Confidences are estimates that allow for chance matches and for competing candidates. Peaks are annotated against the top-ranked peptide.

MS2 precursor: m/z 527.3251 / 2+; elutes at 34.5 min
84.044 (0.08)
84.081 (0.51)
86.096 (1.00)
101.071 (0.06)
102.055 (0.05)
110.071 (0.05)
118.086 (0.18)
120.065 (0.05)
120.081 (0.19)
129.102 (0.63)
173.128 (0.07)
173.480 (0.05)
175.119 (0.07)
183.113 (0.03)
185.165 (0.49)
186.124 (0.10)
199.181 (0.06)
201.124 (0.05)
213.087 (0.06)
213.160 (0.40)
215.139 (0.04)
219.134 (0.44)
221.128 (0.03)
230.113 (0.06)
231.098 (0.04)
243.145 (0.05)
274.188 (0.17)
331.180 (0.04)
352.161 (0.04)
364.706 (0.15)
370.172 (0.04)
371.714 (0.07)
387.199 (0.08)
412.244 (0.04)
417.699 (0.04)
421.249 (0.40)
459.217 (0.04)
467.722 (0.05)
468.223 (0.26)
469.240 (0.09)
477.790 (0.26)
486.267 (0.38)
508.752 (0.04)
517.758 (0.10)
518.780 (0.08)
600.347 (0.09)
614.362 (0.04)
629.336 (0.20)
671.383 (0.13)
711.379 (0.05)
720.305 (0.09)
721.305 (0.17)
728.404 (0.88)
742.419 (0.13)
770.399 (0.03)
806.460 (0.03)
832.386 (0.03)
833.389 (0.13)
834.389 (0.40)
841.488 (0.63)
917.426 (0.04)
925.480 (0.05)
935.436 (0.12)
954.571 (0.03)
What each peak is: 118.086 (y1 +V), 274.188 (y2 +R), 486.267 (y4 +PD), 614.362 (y5 +K), 671.383 (y6 +G), 728.404 (y7 +G), 364.706 (y7^2), 841.488 (y8 +I), 421.249 (y8^2), 954.571 (y9 +L), 477.790 (y9^2), 213.160 (b2 +VL), 469.240 (y4-NH3), 711.379 (y7-NH3), 412.244 (y8-H2O^2), 185.165 (a2), 186.124 (GK internal), 213.087 (PD internal), 243.145 (GGK internal), 84.081 (imm K-NH3), 86.096 (imm L/I)
What it could be:
  VLIGGKPDRV (prob. 99%)
Modifications: none
Matched intensity: 58%
Bonds covered: 8 of 9
Source protein: Heterogeneous nuclear ribonucleoprotein K (HNRNPK, P61978)
Protein positions: 193-202
Organism: Homo sapiens

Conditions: Sample origin: Homo sapiens. Measurement was carried out with no protease digestion. The instrument in this experiment was Orbitrap Fusion; ions were fragmented by HCD.